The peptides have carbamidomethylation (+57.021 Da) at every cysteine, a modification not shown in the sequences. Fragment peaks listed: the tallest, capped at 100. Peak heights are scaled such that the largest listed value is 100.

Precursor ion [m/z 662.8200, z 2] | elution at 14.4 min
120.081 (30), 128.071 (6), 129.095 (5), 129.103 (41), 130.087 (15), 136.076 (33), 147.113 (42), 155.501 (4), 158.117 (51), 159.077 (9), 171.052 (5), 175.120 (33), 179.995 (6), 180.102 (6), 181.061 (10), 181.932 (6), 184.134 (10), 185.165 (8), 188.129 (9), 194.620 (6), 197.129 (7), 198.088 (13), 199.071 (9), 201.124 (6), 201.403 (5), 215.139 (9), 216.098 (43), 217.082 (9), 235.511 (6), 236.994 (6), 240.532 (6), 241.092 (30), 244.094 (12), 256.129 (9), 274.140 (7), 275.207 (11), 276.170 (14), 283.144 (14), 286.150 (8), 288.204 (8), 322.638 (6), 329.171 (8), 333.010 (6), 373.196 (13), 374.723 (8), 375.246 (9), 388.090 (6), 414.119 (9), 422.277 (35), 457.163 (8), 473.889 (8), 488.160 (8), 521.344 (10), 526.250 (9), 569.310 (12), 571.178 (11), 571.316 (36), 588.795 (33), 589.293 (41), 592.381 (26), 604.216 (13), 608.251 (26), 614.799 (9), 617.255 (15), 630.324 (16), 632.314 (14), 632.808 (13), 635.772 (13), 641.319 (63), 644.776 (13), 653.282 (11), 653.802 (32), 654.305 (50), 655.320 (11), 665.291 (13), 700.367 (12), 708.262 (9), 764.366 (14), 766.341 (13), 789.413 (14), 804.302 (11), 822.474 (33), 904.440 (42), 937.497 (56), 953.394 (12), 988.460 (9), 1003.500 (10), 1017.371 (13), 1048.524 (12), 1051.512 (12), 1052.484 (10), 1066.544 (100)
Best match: (+43.01)-SQEDTEAVFKK - 99%
Modified residues: carbamylation on the N-terminus
Theoretical neutral mass: 1323.6307 Da
Mass error: -3.9 ppm
Matched intensity: 38%
Backbone bonds with an ion: 9 of 10
Order not shown by the fragments: S1-Q2
Ion assignments: y1 147.11, y2 275.21, y3 422.28, y4 521.34, y5 592.38, y7 822.47, y8 937.50, y9 1066.54, b5 604.22, b7 804.30, y1-H2O 129.10, y1-NH3 130.09, y9-H2O 1048.52, y10-H2O²⁺ 588.80, y10-NH3²⁺ 589.29, b2-H2O 241.09, prec-NH3²⁺ 654.31, immonium F 120.08

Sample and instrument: The biological source of the sample is Homo sapiens. Sample conditions: run type: fraction series; strain: HEK293; material: cells; fraction: 05. Digestion protease: trypsin. Fragmentation by HCD.